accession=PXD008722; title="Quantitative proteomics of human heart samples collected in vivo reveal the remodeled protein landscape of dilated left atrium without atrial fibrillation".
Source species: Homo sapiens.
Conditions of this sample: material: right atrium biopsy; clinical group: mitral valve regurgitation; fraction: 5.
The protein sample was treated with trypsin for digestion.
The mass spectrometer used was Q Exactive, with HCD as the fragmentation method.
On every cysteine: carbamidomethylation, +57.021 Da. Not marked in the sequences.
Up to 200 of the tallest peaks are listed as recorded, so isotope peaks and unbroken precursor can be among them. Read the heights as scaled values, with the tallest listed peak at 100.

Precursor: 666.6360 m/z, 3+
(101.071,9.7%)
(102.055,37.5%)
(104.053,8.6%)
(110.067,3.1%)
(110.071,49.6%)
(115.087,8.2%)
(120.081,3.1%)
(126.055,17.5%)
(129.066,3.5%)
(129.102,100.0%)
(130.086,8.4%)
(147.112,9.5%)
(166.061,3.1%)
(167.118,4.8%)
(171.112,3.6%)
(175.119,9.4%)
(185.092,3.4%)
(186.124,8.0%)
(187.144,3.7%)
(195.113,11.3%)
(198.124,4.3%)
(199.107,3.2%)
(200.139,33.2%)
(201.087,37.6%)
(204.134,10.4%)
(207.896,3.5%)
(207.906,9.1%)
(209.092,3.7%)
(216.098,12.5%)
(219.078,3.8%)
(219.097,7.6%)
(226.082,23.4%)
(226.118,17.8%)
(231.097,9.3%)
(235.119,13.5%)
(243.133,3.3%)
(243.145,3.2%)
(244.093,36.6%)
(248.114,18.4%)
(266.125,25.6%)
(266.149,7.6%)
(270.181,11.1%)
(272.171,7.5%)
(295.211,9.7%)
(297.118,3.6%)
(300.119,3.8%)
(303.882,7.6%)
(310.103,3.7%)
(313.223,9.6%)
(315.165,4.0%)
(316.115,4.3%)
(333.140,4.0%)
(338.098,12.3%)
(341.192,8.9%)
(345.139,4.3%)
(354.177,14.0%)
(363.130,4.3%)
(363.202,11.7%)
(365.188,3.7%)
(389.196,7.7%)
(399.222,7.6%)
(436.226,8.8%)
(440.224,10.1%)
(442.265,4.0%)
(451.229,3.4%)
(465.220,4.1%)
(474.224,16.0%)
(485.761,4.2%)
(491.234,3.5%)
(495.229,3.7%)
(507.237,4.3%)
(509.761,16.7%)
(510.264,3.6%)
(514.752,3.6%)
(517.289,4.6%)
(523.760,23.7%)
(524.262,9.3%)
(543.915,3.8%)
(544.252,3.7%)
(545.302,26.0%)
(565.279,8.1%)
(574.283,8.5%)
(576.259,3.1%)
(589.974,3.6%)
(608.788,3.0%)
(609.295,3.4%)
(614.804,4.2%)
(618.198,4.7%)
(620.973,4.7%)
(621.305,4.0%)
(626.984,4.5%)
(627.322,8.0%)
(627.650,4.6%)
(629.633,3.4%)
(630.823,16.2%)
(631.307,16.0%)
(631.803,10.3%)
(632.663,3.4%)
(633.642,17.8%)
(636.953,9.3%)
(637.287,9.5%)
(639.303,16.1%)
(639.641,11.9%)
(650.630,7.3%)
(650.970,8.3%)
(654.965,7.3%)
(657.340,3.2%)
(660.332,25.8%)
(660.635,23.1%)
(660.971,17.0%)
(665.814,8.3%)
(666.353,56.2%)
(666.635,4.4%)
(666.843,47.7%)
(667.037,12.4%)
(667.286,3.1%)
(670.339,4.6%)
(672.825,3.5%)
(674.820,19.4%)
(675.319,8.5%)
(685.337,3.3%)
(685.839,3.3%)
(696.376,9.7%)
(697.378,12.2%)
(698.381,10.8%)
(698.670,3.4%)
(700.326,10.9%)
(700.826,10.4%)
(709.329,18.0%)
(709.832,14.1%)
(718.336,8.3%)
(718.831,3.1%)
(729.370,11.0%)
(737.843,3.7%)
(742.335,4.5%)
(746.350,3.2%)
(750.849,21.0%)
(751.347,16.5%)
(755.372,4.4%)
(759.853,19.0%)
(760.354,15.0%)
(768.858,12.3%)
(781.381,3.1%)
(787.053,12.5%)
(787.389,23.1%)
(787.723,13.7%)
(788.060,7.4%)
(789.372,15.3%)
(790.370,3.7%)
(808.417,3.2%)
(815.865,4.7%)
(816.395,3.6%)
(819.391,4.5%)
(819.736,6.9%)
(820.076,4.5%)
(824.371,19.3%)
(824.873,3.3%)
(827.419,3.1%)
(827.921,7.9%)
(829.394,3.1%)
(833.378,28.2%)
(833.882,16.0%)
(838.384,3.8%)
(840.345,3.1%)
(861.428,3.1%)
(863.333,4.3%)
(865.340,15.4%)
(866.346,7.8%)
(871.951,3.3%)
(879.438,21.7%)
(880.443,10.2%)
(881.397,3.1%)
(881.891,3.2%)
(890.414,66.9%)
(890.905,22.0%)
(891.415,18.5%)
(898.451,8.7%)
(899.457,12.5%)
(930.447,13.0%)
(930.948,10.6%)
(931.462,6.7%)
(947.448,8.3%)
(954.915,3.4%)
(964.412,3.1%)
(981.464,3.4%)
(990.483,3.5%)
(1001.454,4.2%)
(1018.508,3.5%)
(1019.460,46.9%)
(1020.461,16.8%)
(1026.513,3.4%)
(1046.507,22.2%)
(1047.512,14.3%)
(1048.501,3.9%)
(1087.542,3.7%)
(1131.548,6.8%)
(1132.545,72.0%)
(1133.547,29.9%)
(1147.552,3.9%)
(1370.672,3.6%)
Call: MTRKPDSMVTNSSTENEA - 99%
PTMs: none | Chemical formula: C78H132N24O33S2 | Monoisotopic mass: 1996.8830 Da | Explained intensity: 24% | Backbone bonds with an ion: 14 of 17 | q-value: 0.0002 | Taxon: Homo sapiens | Precursor neutral mass: 1996.886 Da | Order not shown by the fragments: M1-R3, P5-D6
Assignments:
* 102.06 = E immonium
* 104.05 = M immonium
* 201.09 = y2-H2O
* 219.10 = y2
* 300.12 = int PDS
* 315.17 = int VTN
* 316.12 = y3-NH3
* 333.14 = y3
* 345.14 = int TEN
* 365.19 = b6 2+
* 389.20 = b3
* 465.22 = b8-H2O 2+
* 474.22 = b8 2+
* 514.75 = b9-H2O 2+
* 517.29 = b4
* 523.76 = b9 2+
* 524.26 = b9 2+ isotope
* 565.28 = b10-H2O 2+
* 574.28 = b10 2+
* 631.31 = b11 2+
* 631.80 = b11 2+ isotope
* 660.64 = prec-H2O 3+
* 660.97 = prec-H2O 3+ isotope
* 666.64 = prec 3+
* 674.82 = b12 2+
* 675.32 = b12 2+ isotope
* 709.33 = b13-H2O 2+
* 709.83 = b13-H2O 2+ isotope
* 718.34 = b13 2+
* 718.83 = b13 2+ isotope
* 729.37 = b6
* 759.85 = b14-H2O 2+
* 760.35 = b14-H2O 2+ isotope
* 768.86 = b14 2+
* 816.40 = b7
* 824.37 = b15-H2O 2+
* 824.87 = b15-H2O 2+ isotope
* 833.38 = b15 2+
* 833.88 = b15 2+ isotope
* 881.40 = b16-H2O 2+
* 881.89 = b16-H2O 2+ isotope
* 947.45 = b8
* 954.92 = b17 2+
* 1046.51 = b9
* 1047.51 = b9 isotope
* 1147.55 = b10